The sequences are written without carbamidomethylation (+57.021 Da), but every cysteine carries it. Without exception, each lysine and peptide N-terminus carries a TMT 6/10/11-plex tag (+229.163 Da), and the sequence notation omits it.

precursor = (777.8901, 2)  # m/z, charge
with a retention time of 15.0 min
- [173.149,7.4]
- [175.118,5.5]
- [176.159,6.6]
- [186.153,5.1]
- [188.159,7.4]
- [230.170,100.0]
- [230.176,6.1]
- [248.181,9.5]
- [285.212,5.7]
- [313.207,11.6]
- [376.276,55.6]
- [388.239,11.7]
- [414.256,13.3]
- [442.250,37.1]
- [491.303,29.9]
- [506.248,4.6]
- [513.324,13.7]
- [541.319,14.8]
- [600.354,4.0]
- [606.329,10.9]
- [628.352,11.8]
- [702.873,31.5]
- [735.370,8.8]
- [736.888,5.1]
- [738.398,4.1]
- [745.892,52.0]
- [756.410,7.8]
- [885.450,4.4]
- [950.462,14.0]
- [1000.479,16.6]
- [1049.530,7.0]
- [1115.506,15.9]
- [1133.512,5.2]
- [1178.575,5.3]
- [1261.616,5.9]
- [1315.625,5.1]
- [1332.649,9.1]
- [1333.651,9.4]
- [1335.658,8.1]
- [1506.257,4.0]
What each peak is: 230.170 -> cleaved tag, 376.276 -> y_1, 442.250 -> b_2-CH4SO, 491.303 -> y_2, 506.248 -> b_2, 541.319 -> b_3-CH4SO, 606.329 -> y_3, 628.352 -> b_4-CH4SO, 735.370 -> y_4, 745.892 -> precursor-CH4SO 2+, 756.410 -> b_5-CH4SO, 885.450 -> b_6-CH4SO, 950.462 -> y_6, 1000.479 -> b_7-CH4SO, 1049.530 -> y_7, 1115.506 -> b_8-CH4SO, 1178.575 -> y_8
Top candidate: M(+15.99)EVSQEDDK (firm)
PTMs: oxidation on M1
Chemical formula: C58[13C]8H109N13[15N]2O25S
Theoretical neutral mass: 1553.7649 Da
Mass error: +0.5 ppm
Cleavages seen: 7 of 8
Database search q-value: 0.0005
Source protein: Citron rho-interacting kinase (Cit, E9PSL7)
Protein positions: 525-533
Organism: Rattus norvegicus
Order not fixed by the main ion series: S4-Q5

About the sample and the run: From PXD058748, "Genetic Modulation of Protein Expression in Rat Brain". Organism: Rattus norvegicus. The peptides result from digestion with trypsin. Mass spectrometer Orbitrap Fusion, fragmentation HCD.